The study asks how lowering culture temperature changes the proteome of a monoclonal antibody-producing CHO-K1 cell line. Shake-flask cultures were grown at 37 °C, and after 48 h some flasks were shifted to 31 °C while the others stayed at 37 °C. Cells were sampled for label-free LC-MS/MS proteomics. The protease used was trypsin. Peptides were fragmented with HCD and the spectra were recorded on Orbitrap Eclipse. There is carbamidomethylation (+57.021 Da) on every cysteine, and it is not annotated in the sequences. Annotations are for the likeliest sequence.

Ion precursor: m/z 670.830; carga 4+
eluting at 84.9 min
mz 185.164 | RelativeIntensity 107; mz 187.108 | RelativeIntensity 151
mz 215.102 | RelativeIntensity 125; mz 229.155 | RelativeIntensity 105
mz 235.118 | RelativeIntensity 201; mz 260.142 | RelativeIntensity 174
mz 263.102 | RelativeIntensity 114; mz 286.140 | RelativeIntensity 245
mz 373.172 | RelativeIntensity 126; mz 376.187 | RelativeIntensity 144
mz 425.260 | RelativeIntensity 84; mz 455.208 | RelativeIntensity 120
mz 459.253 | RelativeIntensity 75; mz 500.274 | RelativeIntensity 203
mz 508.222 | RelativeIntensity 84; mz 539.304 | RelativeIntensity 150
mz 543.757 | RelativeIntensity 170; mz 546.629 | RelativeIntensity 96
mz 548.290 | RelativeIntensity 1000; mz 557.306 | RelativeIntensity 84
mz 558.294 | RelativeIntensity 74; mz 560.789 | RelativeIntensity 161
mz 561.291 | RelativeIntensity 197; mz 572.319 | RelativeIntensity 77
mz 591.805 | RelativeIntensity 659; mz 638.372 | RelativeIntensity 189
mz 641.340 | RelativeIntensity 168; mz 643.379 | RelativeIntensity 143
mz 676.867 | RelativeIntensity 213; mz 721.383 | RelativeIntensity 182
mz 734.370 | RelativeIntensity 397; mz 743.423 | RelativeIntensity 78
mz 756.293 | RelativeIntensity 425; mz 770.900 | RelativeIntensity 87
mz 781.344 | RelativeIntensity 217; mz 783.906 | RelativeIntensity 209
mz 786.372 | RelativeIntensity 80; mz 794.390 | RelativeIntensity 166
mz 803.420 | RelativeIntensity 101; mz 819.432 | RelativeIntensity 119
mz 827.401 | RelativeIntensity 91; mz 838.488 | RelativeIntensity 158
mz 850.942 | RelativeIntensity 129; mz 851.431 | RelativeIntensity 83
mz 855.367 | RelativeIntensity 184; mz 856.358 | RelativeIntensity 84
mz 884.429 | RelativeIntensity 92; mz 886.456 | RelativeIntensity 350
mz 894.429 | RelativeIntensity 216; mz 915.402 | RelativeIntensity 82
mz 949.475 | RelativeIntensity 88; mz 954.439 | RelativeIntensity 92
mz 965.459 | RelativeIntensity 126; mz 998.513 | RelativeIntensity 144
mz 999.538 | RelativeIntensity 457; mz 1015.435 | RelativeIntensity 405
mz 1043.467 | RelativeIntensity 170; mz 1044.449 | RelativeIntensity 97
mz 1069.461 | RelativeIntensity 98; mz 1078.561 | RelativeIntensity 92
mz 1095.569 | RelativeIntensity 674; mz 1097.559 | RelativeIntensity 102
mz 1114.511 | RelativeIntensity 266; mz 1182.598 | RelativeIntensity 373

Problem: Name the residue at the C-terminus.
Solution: R, arginine.

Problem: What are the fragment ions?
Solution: 425.26: y3+ +HLR | 539.30: y4+ +N | 638.37: y5+ +V | 838.49: y7+ +SL | 998.51: y8+ +C | 1095.57: y9+ +P | 548.29: y9++ | 1182.60: y10+ +S | 591.81: y10++ | 641.34: y11++ +V | 734.37: y13++ +DA | 783.91: y14++ +V | 260.14: b2+ +MK | 1015.44: b10+ | 508.22: b10++ | 1114.51: b11+ +V | 187.11: int(VS) | 215.10: int(DV) | 286.14: int(VDA) | 373.17: int(DAVS)

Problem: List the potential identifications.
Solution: MKPPAACSGDVVDAVSPCSLVNHLR 99%

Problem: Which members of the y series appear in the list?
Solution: y3, y4, y5, y7, y8, y9, y10, y11, y13 and y14.

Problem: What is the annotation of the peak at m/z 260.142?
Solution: You are looking at b2+ at m/z 260.142, which corresponds to the first 2 residues (MK), charge 1+.